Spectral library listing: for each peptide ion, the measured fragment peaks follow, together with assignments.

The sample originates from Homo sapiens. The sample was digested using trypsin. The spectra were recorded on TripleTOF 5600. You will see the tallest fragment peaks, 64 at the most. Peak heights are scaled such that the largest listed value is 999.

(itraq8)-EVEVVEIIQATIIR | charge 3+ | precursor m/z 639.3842
102.06 / 143 (immonium E); 136.08 / 111; 141.10 / 79; 149.04 / 128
151.04 / 95; 175.12 / 380 (y1); 199.14 / 79; 199.18 / 95
205.06 / 79; 215.14 / 96 (internal TI); 229.12 / 190; 242.15 / 111 (internal IQ)
271.18 / 95 (y2-NH3); 288.21 / 216 (y2); 342.21 / 79 (y6-H2O 2+); 371.24 / 79
396.23 / 111; 401.28 / 174 (y3); 418.30 / 63; 434.25 / 346 (b1)
502.34 / 238 (y4); 533.32 / 192 (b2); 573.37 / 482 (y5); 574.36 / 79
579.13 / 127; 581.14 / 101; 634.37 / 111 (a3); 662.37 / 999 (b3)
683.43 / 145 (y6-H2O); 684.40 / 96 (y6-NH3); 701.44 / 538 (y6); 733.43 / 80 (y13-NH3 2+)
760.45 / 95; 761.43 / 890 (b4); 762.44 / 144; 814.50 / 603 (y7)
832.50 / 48 (a5); 833.51 / 79; 860.50 / 351 (b5); 927.60 / 250 (y8)
929.54 / 33; 977.59 / 32; 989.55 / 582 (b6); 1001.70 / 32
1038.60 / 32; 1056.63 / 222 (y9); 1056.72 / 32; 1102.65 / 79 (b7)
1103.62 / 32; 1155.73 / 48 (y10); 1215.74 / 32; 1255.49 / 35
1332.77 / 16; 1366.62 / 16; 1504.61 / 16; 1535.91 / 16
1594.97 / 17
Estimated confidence: very high, 99%